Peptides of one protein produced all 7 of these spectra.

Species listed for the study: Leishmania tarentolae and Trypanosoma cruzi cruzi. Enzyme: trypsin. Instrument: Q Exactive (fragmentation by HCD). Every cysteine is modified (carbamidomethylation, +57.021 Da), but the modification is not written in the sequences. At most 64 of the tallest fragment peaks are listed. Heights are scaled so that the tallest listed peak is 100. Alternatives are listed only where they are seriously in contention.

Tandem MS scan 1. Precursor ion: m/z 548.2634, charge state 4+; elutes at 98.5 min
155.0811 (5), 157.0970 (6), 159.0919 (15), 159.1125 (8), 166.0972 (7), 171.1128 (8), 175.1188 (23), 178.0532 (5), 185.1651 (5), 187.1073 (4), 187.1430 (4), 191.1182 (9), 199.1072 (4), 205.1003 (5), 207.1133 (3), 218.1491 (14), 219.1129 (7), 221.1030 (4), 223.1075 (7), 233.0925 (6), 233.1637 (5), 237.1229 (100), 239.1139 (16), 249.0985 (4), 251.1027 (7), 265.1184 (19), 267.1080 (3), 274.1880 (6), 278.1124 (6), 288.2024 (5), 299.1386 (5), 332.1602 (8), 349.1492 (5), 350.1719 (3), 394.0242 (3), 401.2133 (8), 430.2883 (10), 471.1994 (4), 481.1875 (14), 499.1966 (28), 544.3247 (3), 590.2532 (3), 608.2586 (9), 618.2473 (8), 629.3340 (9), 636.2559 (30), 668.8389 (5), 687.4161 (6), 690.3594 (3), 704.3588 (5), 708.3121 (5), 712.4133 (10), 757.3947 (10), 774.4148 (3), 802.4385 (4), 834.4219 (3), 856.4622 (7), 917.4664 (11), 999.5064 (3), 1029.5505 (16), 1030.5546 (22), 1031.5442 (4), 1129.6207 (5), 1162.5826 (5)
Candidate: HTMEHFAYNWVQTDRVR
Certainty: 0.99
Lower-ranked matches: none in contention
Explained peaks: y(1) (175.1188); y(2) (274.1880); y(3) (430.2883); y(6) (774.4148); y(10)^2 (668.8389); y(11)^2 (704.3588); b(2) (239.1139); b(4) (499.1966); b(5) (636.2559); y(5)-NH3 (629.3340); y(6)-NH3 (757.3947); y(7)-NH3 (856.4622); b(2)-H2O (221.1030); b(4)-H2O (481.1875); b(5)-H2O (618.2473); a(4) (471.1994); a(5) (608.2586); internal-AYN (349.1492); immonium W (159.0919)
Likely co-fragmented peptide: TYYSVLDDARIEAK [z=3] - y(2) (218.1491); b(2) (265.1184); y(6) (687.4161); y(7) (802.4385); y(8) (917.4664); y(9) (1030.5546); y(10) (1129.6207)

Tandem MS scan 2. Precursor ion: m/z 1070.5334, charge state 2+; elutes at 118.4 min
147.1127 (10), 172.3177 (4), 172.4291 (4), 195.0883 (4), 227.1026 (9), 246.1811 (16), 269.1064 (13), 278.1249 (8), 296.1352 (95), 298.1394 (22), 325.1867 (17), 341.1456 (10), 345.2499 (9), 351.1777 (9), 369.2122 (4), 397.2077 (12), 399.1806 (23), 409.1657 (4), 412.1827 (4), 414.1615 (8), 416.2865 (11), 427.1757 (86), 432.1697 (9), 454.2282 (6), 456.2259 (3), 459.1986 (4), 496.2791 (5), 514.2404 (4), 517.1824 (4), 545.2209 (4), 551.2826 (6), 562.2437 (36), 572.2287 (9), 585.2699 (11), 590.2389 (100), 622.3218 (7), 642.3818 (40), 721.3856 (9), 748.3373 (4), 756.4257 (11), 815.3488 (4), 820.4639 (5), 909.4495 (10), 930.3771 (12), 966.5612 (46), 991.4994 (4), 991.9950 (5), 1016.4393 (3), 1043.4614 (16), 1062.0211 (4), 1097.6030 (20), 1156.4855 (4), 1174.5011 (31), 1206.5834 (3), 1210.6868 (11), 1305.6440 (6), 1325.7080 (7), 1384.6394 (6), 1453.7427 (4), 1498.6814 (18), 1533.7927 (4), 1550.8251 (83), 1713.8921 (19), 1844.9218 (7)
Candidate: TGHMYPQDIMPLNPEAVVK
Certainty: 0.99
Lower-ranked matches: none in contention
Explained peaks: y(1) (147.1127); y(2) (246.1811); y(3) (345.2499); y(4) (416.2865); y(6) (642.3818); y(7) (756.4257); y(9) (966.5612); y(10) (1097.6030); y(11) (1210.6868); y(12) (1325.7080); y(14) (1550.8251); y(15) (1713.8921); y(16) (1844.9218); y(17)^2 (991.4994); b(3) (296.1352); b(4) (427.1757); b(5) (590.2389); b(7) (815.3488); b(8) (930.3771); b(9) (1043.4614); b(10) (1174.5011); b(12) (1384.6394); b(13) (1498.6814); y(14)-NH3 (1533.7927); b(3)-H2O (278.1249); b(4)-H2O (409.1657); b(5)-H2O (572.2287); b(10)-H2O (1156.4855); a(4) (399.1806); a(5) (562.2437); p-NH3^2 (1062.0211); internal-GH (195.0883); internal-PE (227.1026); internal-HM (269.1064); internal-PEA (298.1394); internal-PLN (325.1867); internal-PQD (341.1456); internal-PEAV (397.2077); internal-NPEA (412.1827); internal-HMY (432.1697); internal-PQDI (454.2282); internal-MPLN (456.2259); internal-PEAVV (496.2791); internal-PLNPE (551.2826); internal-PQDIM (585.2699); internal-PLNPEA (622.3218); y(17)^2 M+1 (991.9950)

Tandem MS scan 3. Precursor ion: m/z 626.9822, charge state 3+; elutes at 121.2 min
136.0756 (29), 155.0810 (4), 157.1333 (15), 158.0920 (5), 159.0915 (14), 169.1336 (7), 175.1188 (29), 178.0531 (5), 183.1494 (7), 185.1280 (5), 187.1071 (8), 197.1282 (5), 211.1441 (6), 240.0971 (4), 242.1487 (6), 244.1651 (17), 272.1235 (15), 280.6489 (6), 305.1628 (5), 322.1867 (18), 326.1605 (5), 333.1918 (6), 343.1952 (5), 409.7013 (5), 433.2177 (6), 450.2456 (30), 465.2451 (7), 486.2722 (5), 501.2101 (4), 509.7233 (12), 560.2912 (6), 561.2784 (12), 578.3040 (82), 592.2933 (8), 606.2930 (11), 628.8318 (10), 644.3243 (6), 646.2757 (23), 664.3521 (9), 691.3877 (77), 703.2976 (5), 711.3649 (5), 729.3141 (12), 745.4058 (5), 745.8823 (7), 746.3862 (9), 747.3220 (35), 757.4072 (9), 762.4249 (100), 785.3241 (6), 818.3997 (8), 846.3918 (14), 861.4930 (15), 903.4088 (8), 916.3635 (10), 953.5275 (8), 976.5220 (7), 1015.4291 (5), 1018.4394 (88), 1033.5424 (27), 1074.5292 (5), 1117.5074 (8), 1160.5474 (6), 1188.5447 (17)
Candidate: WRMGDTVGDVAIQQFR
Certainty: 0.99
Lower-ranked matches: none in contention
Explained peaks: y(1) (175.1188); y(2) (322.1867); y(3) (450.2456); y(4) (578.3040); y(5) (691.3877); y(6) (762.4249); y(7) (861.4930); y(8) (976.5220); y(9) (1033.5424); b(5) (646.2757); b(6) (747.3220); b(7) (846.3918); b(8) (903.4088); b(9) (1018.4394); b(9)^2 (509.7233); b(10) (1117.5074); b(11) (1188.5447); y(1)-NH3 (158.0920); y(2)-NH3 (305.1628); y(3)-NH3 (433.2177); y(4)-H2O (560.2912); y(4)-NH3 (561.2784); b(2)-NH3 (326.1605); b(6)-H2O (729.3141); b(9)-NH3^2 (501.2101); a(7) (818.3997); a(11) (1160.5474); internal-AI-CO (157.1333); internal-AI (185.1280); internal-IQ (242.1487); internal-VGD (272.1235); immonium W (159.0915)

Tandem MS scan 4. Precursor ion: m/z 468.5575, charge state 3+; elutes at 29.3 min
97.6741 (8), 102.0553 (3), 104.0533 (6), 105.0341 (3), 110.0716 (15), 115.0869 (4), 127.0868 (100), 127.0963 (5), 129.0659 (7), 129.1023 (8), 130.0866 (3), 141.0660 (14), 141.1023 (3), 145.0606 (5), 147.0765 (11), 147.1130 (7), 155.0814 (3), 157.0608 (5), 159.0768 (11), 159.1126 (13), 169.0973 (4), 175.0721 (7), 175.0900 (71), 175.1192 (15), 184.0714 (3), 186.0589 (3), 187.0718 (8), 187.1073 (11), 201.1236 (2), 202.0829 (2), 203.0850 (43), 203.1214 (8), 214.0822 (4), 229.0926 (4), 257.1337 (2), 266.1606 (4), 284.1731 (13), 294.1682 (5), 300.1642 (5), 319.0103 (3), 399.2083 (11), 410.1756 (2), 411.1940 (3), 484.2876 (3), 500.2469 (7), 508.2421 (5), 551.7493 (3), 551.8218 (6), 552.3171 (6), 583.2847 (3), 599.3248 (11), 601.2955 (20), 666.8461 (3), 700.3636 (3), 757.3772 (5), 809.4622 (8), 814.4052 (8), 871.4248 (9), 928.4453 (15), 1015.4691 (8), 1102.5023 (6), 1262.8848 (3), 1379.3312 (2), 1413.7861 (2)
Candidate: AMVSSGGGGVTSEHK
Certainty: 0.99
Lower-ranked matches: none in contention
Explained peaks: y(1) (147.1130); y(2) (284.1731); y(4) (500.2469); y(5) (601.2955); y(6) (700.3636); y(7) (757.3772); y(8) (814.4052); y(9) (871.4248); y(10) (928.4453); y(11) (1015.4691); y(11)^2 (508.2421); y(12) (1102.5023); y(12)^2 (551.7493); b(2) (203.0850); y(1)-H2O (129.1023); y(1)-NH3 (130.0866); y(2)-H2O (266.1606); y(5)-H2O (583.2847); a(2) (175.0900); internal-SG (145.0606); internal-SS-CO (147.0765); internal-SS-H2O (157.0608); internal-VS-CO (159.1126); internal-VS-H2O (169.0973); internal-SS (175.0721); internal-SGG-H2O (184.0714); internal-VS (187.1073); internal-VT (201.1236); internal-SGG (202.0829); internal-GGGG (229.0926); immonium E (102.0553); immonium M (104.0533); immonium H (110.0716)

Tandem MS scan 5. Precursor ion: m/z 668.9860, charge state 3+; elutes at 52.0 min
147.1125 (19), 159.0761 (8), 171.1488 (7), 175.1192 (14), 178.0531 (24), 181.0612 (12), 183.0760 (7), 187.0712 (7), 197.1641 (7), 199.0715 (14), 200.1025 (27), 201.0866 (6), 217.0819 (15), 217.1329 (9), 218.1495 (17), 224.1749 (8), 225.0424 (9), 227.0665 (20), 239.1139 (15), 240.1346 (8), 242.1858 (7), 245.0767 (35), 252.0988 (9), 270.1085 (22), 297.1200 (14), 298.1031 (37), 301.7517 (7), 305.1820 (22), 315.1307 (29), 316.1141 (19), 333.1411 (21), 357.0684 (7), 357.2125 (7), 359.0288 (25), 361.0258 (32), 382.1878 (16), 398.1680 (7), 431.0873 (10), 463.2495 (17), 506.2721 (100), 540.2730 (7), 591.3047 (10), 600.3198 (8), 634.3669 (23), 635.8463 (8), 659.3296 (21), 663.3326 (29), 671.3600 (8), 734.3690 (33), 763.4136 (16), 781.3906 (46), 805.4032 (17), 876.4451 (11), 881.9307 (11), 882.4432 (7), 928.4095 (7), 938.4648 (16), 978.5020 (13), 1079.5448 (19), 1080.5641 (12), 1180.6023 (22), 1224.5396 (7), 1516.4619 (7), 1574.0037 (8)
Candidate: EDAQPFHTTSQEKPAYR
Certainty: 0.99
Lower-ranked matches: none in contention
Explained peaks: y(1) (175.1192); y(4) (506.2721); y(5) (634.3669); y(6) (763.4136); y(8) (978.5020); y(9) (1079.5448); y(9)^2 (540.2730); y(10) (1180.6023); y(11)^2 (659.3296); y(13)^2 (781.3906); b(2) (245.0767); b(3) (316.1141); b(2)-H2O (227.0665); b(3)-H2O (298.1031); b(11)-H2O (1224.5396); a(2) (217.0819); internal-DA-CO (159.0761); internal-DA (187.0712); internal-AQ (200.1025); internal-HT (239.1139); internal-DAQ (315.1307); internal-PFH (382.1878)

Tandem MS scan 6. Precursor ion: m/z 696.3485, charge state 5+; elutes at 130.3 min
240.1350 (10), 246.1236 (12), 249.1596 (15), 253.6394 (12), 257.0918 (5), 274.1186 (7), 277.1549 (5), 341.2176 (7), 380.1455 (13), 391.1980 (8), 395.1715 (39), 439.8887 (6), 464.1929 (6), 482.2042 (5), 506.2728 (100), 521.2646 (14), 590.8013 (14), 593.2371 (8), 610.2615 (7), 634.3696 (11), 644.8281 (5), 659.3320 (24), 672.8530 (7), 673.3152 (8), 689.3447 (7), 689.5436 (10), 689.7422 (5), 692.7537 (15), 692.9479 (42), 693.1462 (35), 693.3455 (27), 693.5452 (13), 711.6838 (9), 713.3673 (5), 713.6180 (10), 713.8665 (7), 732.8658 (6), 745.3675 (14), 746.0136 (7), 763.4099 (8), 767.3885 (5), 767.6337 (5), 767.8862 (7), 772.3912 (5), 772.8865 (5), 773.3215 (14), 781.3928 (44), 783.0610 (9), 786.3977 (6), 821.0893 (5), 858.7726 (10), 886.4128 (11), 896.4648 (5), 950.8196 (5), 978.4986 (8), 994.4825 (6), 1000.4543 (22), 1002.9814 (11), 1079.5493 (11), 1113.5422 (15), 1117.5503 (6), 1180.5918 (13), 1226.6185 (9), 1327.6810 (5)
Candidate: QPWSEYINLLTKEDAQPFHTTSQEKPAYR
Certainty: 0.99
Lower-ranked matches: none in contention
Explained peaks: y(4) (506.2728); y(4)^2 (253.6394); y(5) (634.3696); y(6) (763.4099); y(8) (978.4986); y(9) (1079.5493); y(10) (1180.5918); y(10)^2 (590.8013); y(11)^2 (659.3320); y(11)^3 (439.8887); y(12)^2 (732.8658); y(13)^2 (781.3928); y(13)^3 (521.2646); y(17)^2 (1002.9814); y(18)^3 (711.6838); y(19)^2 (1117.5503); y(19)^3 (745.3675); y(20)^3 (783.0610); y(22)^3 (858.7726); y(23)^3 (896.4648); y(24)^3 (950.8196); y(13)-H2O^2 (772.3912); y(13)-NH3^2 (772.8865); b(3)-NH3 (395.1715); b(4)-NH3 (482.2042); b(5)-H2O (610.2615); b(6)-H2O (773.3215); b(7)-H2O (886.4128); b(8)-H2O (1000.4543); b(9)-H2O (1113.5422); b(10)-H2O (1226.6185); b(11)-H2O (1327.6810); p-NH3^5 (692.9479); internal-WS-CO (246.1236); internal-YI-CO (249.1596); internal-WS (274.1186); internal-YI (277.1549); internal-INL (341.2176); internal-SEY (380.1455); internal-YIN (391.1980); p-NH3^5 M+1 (693.1462); p-NH3^5 M+2 (693.3455); p-NH3^5 M+3 (693.5452)

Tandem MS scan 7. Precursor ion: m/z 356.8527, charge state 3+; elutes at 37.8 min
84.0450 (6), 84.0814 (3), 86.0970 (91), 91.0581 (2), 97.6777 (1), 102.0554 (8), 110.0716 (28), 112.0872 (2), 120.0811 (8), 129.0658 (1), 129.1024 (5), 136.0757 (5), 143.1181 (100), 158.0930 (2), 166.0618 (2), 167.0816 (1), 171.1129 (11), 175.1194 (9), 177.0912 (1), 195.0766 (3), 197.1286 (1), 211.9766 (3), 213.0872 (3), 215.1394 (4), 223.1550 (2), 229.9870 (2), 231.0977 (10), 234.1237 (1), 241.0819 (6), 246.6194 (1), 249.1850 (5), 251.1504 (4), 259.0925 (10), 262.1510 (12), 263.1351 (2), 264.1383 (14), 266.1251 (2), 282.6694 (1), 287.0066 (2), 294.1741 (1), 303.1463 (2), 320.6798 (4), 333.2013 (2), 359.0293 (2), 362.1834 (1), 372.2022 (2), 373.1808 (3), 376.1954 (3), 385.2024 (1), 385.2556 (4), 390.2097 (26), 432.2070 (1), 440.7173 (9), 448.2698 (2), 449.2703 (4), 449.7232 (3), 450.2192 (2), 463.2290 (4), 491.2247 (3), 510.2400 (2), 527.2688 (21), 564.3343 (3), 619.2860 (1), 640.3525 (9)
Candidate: GLEELHQSR
Certainty: 0.99
Lower-ranked matches: none in contention
Explained peaks: y(1) (175.1194); y(2) (262.1510); y(3) (390.2097); y(4) (527.2688); y(4)^2 (264.1383); y(5) (640.3525); y(5)^2 (320.6798); y(6)^2 (385.2024); y(7)^2 (449.7232); b(2) (171.1129); y(1)-NH3 (158.0930); y(3)-H2O (372.2022); y(3)-NH3 (373.1808); y(4)-NH3 (510.2400); y(6)-H2O^2 (376.1954); y(7)-H2O^2 (440.7173); a(2) (143.1181); internal-LH-CO (223.1550); internal-EE-CO (231.0977); internal-EE-H2O (241.0819); internal-LH (251.1504); internal-EE (259.0925); internal-HQ (266.1251); immonium E-H2O (84.0450); immonium L/I (86.0970); immonium E (102.0554); immonium H (110.0716); immonium R-NH3 (112.0872)

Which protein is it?
Mitochondrial ribosomal protein S18 (LtaPh_3623400, A0A640KWC9, Leishmania tarentolae).

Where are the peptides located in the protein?
QPWSEYINLLTKEDAQPFHTTSQEKPAYR (26-54), EDAQPFHTTSQEKPAYR (38-54), WRMGDTVGDVAIQQFR (88-103), TGHMYPQDIMPLNPEAVVK (144-162), HTMEHFAYNWVQTDRVR (208-224), GLEELHQSR (229-237), AMVSSGGGGVTSEHK (239-253).

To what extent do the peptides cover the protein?
Together they cover 105 out of 325 residues (32%).